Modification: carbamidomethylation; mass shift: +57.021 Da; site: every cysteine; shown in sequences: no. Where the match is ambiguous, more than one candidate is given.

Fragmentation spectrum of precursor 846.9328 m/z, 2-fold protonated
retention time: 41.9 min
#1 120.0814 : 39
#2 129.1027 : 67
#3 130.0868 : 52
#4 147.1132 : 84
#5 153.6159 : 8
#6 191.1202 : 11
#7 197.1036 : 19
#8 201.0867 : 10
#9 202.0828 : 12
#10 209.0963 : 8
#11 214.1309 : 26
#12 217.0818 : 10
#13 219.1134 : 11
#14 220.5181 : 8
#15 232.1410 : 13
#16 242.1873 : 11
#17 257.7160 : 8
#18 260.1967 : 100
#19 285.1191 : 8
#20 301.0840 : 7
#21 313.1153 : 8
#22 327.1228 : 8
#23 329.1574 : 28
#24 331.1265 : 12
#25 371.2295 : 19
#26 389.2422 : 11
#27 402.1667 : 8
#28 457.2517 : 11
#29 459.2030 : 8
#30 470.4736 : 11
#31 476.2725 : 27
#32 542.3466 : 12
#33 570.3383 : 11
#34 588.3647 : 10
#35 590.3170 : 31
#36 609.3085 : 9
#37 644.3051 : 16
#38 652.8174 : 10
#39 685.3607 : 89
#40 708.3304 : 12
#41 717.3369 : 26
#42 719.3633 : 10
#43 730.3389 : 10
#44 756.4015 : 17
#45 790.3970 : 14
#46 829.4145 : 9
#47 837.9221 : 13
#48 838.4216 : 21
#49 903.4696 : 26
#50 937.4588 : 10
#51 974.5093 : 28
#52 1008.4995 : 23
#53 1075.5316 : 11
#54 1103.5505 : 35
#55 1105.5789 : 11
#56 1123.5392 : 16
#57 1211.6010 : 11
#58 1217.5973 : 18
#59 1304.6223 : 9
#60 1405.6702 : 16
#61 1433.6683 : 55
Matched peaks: 147.1132 y1, 260.1967 y2, 389.2422 y3, 476.2725 y4, 590.3170 y5, 719.3633 y6, 790.3970 y7, 937.4588 y8, 1008.4995 y9, 1123.5392 y10, 214.1309 b2, 329.1574 b3, 457.2517 b4, 570.3383 b5, 685.3607 b6, 756.4015 b7, 903.4696 b8, 974.5093 b9, 1103.5505 b10, 1217.5973 b11, 609.3085 b11²⁺, 1304.6223 b12, 652.8174 b12²⁺, 1433.6683 b13, 717.3369 b13²⁺, 129.1027 y1-H2O, 130.0868 y1-NH3, 242.1873 y2-H2O, 371.2295 y3-H2O, 197.1036 b2-NH3, 644.3051 b12-NH3²⁺, 708.3304 b13-H2O²⁺, 1405.6702 a13, 837.9221 prec-H2O²⁺, 838.4216 prec-NH3²⁺, 191.1202 internal AF-CO, 201.0867 internal AE, 202.0828 internal NS, 217.0818 internal SE, 219.1134 internal AF, 313.1153 internal ENS-H2O, 331.1265 internal ENS, 120.0814 imm. F
Candidate: GRDKIDAFAENSEIK
Est. probability: 99%
PTMs: none | Chemical formula: C72H117N21O26 | Calculated monoisotopic mass: 1691.8479 Da | Mass error: +1.9 ppm | Matched intensity: 87% | Bond coverage: 13 of 14 | Observed mass: 1691.851 Da

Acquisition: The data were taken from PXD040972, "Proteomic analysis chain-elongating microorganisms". Recorded for this sample: organism: Clostridium kluyveri-dominated enrichment culture; material: cell pellet; medium: mineral medium. The protease here was trypsin. Precursors were fragmented using HCD; instrument: Q Exactive.